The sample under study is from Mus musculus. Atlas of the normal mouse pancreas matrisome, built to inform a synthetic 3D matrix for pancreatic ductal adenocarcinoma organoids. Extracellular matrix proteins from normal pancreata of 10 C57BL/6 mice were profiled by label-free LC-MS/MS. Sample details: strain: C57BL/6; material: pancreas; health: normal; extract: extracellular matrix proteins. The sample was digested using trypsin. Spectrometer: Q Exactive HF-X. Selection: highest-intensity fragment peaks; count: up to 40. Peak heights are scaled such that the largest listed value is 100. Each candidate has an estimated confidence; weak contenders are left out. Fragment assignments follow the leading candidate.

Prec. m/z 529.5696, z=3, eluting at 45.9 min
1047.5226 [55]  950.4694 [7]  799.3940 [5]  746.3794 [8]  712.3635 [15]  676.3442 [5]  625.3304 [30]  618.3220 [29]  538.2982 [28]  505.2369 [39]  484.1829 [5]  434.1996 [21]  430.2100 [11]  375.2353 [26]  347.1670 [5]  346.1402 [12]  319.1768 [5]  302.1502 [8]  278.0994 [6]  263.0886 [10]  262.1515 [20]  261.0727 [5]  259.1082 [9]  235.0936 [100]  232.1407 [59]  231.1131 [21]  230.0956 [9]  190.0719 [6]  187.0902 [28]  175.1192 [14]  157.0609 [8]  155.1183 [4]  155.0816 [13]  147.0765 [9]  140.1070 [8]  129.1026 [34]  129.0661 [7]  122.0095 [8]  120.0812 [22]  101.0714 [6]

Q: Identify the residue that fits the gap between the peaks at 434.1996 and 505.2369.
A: The distance between the peaks is 71.0373, which fits the residue mass of alanine (A), 71.0371.

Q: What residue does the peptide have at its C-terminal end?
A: R = arginine.

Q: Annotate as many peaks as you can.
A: 101.0714 = imm Q | 120.0812 = imm F | 122.0095 = a1 | 155.0816 = int. PG | 175.1192 = y1 | 232.1407 = y2 | 235.0936 = a2 | 263.0886 = b2 | 278.0994 = int. C[Methylthio]K | 302.1502 = int. PGF | 347.1670 = y3 | 430.2100 = int. PGFQ | 434.1996 = y4 | 505.2369 = y5 | 618.3220 = y6 | 746.3794 = y7 | 950.4694 = y9 | 1047.5226 = y10

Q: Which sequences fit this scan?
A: C[Methylthio]IC[Methylthio]KPGFQLASDGR
Match confidence: near certain, 99%

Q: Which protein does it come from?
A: Fibrillin-1 (Fbn1, Q61554), residues 598 to 611.

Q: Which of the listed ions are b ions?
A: b2.

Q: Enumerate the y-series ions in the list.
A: y1, y2, y3, y4, y5, y6, y7, y9 and y10.